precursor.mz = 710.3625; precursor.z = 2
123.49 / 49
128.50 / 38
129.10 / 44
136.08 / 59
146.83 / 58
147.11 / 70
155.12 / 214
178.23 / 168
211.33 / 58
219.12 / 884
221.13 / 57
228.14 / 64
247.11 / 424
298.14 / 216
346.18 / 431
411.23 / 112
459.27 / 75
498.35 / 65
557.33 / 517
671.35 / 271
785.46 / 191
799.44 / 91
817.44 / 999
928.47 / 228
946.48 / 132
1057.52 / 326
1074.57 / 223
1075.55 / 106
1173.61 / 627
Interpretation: M(+15.99)VVQEPYPEALK - 99%
Modifications: oxidation on M1
Elemental formula: C64H102N14O20S
Calculated mass: 1418.7116 Da
Error: -0.8 ppm
Matched intensity: 77%
Bond coverage: 6 of 11
Protein match: leucine--tRNA ligase (LOC113508534, A0A7E5X4Q3)
Residues: 266-277
Organism: Trichoplusia ni
Neutral mass: 1418.710 Da
Order not fixed by the main ion series: M1-V2, P6-Y7, P8-L11
Peak assignments: 817.44 y_7; 219.12 a_2; 1173.61 y_10; 557.33 y_5; 346.18 b_3; 247.11 b_2; 1057.52 y_9-NH3; 928.47 y_8-H2O; 298.14 int(PEA); 946.48 y_8; 411.23 int(PEAL); 799.44 y_7-H2O; 147.11 y_1; 228.14 int(VQ); 136.08 Imm-Y; 129.10 y_1-H2O

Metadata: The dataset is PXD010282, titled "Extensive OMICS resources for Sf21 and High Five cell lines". Organisms in this study: Spodoptera frugiperda and Trichoplusia ni. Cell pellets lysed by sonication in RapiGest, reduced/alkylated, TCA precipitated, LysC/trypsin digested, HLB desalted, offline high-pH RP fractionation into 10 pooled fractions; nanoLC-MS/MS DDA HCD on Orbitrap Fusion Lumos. Recorded for this sample: strain: High Five; material: cells; extract: tryptic peptides, high pH reversed-phase prefractionated; method: MaxQuant Andromeda peak list, HCD FTMS. The digestion used trypsin. Processing: isotope clusters collapsed and converted to charge 1; other peaks left as measured.